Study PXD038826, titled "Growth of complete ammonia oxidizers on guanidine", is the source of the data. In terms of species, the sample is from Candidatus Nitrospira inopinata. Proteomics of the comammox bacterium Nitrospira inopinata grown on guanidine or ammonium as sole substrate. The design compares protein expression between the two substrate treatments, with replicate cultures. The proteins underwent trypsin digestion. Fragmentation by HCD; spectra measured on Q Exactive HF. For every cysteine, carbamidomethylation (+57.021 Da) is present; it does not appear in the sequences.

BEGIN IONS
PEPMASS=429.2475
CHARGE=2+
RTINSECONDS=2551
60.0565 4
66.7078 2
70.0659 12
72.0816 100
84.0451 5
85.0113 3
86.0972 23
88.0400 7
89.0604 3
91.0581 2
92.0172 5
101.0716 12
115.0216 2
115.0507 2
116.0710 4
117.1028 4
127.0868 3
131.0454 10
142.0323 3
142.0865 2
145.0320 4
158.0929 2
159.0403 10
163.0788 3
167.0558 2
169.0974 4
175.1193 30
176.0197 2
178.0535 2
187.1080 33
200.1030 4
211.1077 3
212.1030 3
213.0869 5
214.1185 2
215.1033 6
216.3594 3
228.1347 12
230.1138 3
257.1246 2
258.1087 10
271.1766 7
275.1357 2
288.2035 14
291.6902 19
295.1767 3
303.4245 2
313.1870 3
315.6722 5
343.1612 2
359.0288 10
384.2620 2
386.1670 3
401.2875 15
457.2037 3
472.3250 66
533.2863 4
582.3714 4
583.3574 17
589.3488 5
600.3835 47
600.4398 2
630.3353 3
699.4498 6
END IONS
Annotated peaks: V immonium = 72.0816, Q-NH3 immonium = 84.0451, L/I immonium = 86.0972, D immonium = 88.0400, Q immonium = 101.0716, a1+ = 131.0454, y1-NH3+ = 158.0929, b1+ = 159.0403, y1+ = 175.1193, internal QA = 200.1030, internal VQ = 228.1347, a2+ = 230.1138, b2+ = 258.1087, y2-NH3+ = 271.1766, y2+ = 288.2035, internal QAI = 313.1870, y3-NH3+ = 384.2620, b3+ = 386.1670, y3+ = 401.2875, b4+ = 457.2037, y4+ = 472.3250, y5-NH3+ = 583.3574, y5+ = 600.3835, y6+ = 699.4498
Possible peptides:
#1 (carb)-DVQAILR - 90%
Formula: C36H64N12O12
Monoisotopic mass: 856.4767 Da
Precursor mass error: +4.4 ppm
Share of listed intensity explained: 69%
Cleavages seen: 6 of 6
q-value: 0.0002
Protein match: histidine kinase (NITINOP_0351, A0A0S4KNI2)
Position in protein: 56-62
Order taken from the database: none